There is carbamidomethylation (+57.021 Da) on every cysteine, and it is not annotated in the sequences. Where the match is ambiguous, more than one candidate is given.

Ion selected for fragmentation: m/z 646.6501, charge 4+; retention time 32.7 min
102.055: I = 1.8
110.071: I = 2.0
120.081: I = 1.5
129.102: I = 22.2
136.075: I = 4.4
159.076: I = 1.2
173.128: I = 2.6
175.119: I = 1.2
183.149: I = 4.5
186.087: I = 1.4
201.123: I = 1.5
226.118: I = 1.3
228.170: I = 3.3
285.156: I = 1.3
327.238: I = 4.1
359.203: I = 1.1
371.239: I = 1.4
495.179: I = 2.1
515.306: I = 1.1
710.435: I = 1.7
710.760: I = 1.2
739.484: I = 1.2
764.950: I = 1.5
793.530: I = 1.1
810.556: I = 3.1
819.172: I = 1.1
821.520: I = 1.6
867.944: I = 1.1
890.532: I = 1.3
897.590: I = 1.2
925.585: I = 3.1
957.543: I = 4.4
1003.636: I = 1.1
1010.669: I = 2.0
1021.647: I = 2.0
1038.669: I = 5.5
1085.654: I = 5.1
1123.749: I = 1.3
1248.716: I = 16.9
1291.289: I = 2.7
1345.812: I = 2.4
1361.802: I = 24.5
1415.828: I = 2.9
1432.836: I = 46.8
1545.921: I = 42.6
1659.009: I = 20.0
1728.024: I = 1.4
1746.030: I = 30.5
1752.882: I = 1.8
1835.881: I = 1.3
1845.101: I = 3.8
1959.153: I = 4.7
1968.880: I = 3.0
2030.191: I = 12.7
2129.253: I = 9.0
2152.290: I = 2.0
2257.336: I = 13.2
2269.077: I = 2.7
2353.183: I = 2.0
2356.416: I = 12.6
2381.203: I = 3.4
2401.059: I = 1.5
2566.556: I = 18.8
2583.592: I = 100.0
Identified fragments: 359.203 is y3 +PRS, 515.306 is y4 +R, 1085.654 is y9, 1248.716 is y10 +Y, 1361.802 is y11 +L, 1432.836 is y12 +A, 1545.921 is y13 +L, 1659.009 is y14 +L, 1746.030 is y15 +S, 1845.101 is y16 +V, 1959.153 is y17 +N, 2030.191 is y18 +A, 2129.253 is y19 +V, 2257.336 is y20 +K, 2356.416 is y21 +V, 819.172 is y22+++ +V, 228.170 is b2 +KV, 327.238 is b3 +V, 739.484 is b7, 925.585 is b9 +VS, 1038.669 is b10 +L, 1415.828 is y12-NH3, 764.950 is y13-NH3++, 1728.024 is y15-H2O, 821.520 is b8-NH3, 1021.647 is b10-NH3, 897.590 is a9, 1010.669 is a10, 2583.592 is prec, 173.128 is int SL-CO, 186.087 is int AN, 201.123 is int SL, 285.156 is int VAN, 102.055 is imm(E), 136.075 is imm(Y)
Best hit: KVVKVANVSLLALYKGKKERPRS, probability 99%
Modified residues: none | Elemental formula: C117H207N35O30 | Mass error: -1.4 ppm | Bond coverage: 16 of 22 | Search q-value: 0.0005 | Source protein: Small ribosomal subunit protein uS12 (Rps23, P62267) | Protein positions: 121-143 | Protein's organism: Mus musculus | Measured neutral mass: 2582.571 Da

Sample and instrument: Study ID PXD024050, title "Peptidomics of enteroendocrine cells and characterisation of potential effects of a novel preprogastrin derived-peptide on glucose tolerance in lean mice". The analysed material came from Mus musculus. The peptides were not produced by a protease digestion step. MS used: Q Exactive.